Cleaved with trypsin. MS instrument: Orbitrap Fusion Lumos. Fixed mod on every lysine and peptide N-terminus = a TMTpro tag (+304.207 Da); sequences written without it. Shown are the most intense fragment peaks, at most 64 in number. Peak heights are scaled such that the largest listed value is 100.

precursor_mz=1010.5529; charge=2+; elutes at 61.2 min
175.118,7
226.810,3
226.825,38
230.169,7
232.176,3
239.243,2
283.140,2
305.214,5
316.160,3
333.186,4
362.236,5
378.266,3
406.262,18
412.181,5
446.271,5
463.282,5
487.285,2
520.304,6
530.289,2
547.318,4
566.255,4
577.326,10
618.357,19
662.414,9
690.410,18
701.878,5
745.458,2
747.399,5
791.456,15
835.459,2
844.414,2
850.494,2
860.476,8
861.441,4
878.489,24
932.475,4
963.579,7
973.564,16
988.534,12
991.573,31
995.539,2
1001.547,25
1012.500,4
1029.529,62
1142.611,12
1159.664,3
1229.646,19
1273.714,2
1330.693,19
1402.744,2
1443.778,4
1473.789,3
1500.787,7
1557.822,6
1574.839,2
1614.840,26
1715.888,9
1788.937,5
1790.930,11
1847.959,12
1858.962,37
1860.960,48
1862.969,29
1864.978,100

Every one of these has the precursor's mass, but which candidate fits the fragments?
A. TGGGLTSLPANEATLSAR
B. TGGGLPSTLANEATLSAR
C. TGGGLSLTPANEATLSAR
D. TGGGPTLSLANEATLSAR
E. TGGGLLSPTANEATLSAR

Selected: A, TGGGLTSLPANEATLSAR. Matching the b and y ions to the spectrum gives 29 for A, 23 for B, 25 for C, 21 for D and 23 for E.

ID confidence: confident
Assignments: 175.118 = y1, 333.186 = y3, 446.271 = y4, 547.318 = y5, 618.357 = y6, 747.399 = y7, 861.441 = y8, 932.475 = y9, 1029.529 = y10, 1142.611 = y11, 1229.646 = y12, 1330.693 = y13, 1443.778 = y14, 1500.787 = y15, 1557.822 = y16, 1614.840 = y17, 406.262 = b1, 463.282 = b2, 520.304 = b3, 577.326 = b4, 690.410 = b5, 791.456 = b6, 878.489 = b7, 991.573 = b8, 1159.664 = b10, 1273.714 = b11, 1402.744 = b12, 1473.789 = b13, 1574.839 = b14, 316.160 = y3-NH3, 530.289 = y5-NH3, 844.414 = y8-NH3, 1012.500 = y10-NH3, 860.476 = b7-H2O, 973.564 = b8-H2O, 378.266 = a1, 662.414 = a5, 850.494 = a7, 963.579 = a8, 1001.547 = parent-H2O(2+), 283.140 = int PAN, 412.181 = int PANE, 305.214 = cleaved tag